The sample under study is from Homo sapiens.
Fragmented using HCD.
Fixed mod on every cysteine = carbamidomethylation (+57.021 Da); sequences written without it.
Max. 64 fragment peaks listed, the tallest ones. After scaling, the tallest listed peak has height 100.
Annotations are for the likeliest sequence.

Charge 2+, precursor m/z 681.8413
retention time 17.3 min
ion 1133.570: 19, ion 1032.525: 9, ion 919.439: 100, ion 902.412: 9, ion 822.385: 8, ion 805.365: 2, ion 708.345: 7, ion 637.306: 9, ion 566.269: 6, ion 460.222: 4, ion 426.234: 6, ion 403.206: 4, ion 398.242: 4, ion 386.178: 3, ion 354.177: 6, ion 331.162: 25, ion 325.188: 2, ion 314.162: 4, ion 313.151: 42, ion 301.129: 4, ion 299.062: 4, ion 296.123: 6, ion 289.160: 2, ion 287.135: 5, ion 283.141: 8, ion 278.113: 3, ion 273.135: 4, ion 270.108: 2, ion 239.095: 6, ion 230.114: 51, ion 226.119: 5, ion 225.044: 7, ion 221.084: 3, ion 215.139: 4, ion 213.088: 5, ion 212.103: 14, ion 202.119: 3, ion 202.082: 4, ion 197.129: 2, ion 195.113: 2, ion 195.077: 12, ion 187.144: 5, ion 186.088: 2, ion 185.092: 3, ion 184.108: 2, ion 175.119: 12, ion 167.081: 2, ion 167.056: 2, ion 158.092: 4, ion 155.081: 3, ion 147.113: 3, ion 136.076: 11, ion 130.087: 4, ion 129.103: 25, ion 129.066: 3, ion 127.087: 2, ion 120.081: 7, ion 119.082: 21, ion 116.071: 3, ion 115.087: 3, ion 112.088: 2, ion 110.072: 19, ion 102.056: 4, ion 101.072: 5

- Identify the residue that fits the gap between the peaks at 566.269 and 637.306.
  They sit 71.037 apart, and that matches alanine (A) (residue mass 71.037).

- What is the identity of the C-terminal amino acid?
  It is arginine (R).

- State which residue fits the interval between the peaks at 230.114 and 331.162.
  The gap comes to 101.048. The residue that fits is threonine (T), residue mass 101.048.

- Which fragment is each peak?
  - 175.12: y1
- 289.16: y2
- 403.21: y3
- 566.27: y4
- 637.31: y5
- 708.35: y6
- 822.39: y7
- 919.44: y8
- 460.22: y8²⁺
- 1032.53: y9
- 1133.57: y10
- 230.11: b2
- 331.16: b3
- 158.09: y1-NH3
- 386.18: y3-NH3
- 805.37: y7-NH3
- 902.41: y8-NH3
- 212.10: b2-H2O
- 213.09: b2-NH3
- 313.15: b3-H2O
- 426.23: b4-H2O
- 202.12: a2
- 186.09: int NA
- 187.14: int TL-CO
- 197.13: int TL-H2O
- 215.14: int TL
- 278.11: int YN
- 283.14: int PNA
- 325.19: int LPN
- 354.18: int PNAA
- 101.07: imm Q
- 112.09: imm R-NH3
- 136.08: imm Y

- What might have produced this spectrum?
  TQTLPNAAYNNR
ID confidence: very high

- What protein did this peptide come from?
  Olfactomedin-4 (OLFM4, Q6UX06), residues 361 to 372.

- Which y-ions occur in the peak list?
  y1, y2, y3, y4, y5, y6, y7, y8, y9 and y10.

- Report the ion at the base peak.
  m/z 919.439, ion y8, the last 8 residues (PNAAYNNR), charge 1+.